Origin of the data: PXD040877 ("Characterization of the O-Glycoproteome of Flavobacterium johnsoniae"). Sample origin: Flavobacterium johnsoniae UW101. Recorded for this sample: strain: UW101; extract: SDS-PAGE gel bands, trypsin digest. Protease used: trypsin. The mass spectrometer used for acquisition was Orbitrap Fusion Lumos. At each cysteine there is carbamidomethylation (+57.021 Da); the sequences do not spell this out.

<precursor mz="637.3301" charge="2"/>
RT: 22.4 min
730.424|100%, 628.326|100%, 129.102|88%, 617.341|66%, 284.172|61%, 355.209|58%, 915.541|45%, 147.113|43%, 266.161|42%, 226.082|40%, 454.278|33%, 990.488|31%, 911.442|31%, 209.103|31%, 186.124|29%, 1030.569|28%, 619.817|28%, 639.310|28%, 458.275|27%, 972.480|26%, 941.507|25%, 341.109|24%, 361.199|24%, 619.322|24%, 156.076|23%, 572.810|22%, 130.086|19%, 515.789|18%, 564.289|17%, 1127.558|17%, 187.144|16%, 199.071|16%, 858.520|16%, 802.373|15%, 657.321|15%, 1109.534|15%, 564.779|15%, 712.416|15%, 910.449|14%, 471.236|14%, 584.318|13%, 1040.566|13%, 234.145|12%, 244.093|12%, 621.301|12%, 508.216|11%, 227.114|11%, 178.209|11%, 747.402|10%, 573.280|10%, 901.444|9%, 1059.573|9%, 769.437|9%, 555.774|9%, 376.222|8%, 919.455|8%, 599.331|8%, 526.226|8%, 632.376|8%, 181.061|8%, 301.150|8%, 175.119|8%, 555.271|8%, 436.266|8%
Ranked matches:
1. ENDGKLYVAHK	99%
Modifications: none; Chemical formula: C56H88N16O18; Calculated mass: 1272.6463 Da; Error: -0.5 ppm; Matched intensity: 74%; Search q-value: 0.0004; Species: Flavobacterium johnsoniae; Measured neutral mass: 1272.646 Da; Cleavage: one end was not made by the enzyme; Order not shown by the fragments: none
Fragment matches:
y1 147.113
y2 284.172
y3 355.209
y4 454.278
y5 617.341
y6 730.424
y7 858.520
y8 915.541
y8²⁺ 458.275
y9 1030.569
y9²⁺ 515.789
y10²⁺ 572.810
b2 244.093
b6 657.321
b8 919.455
b9 990.488
b10 1127.558
y1-H2O 129.102
y1-NH3 130.086
y2-H2O 266.161
y4-H2O 436.266
b2-H2O 226.082
b3-H2O 341.109
b5-H2O 526.226
b6-H2O 639.310
b7-H2O 802.373
b8-H2O 901.444
b9-H2O 972.480
b10-H2O 1109.534
b10-H2O²⁺ 555.271
precursor-H2O²⁺ 628.326
internal-GK 186.124
internal-AH 209.103
internal-DGK 301.150
internal-LYV 376.222
internal-YVAH 471.236
b10-H2O²⁺ M+1 555.774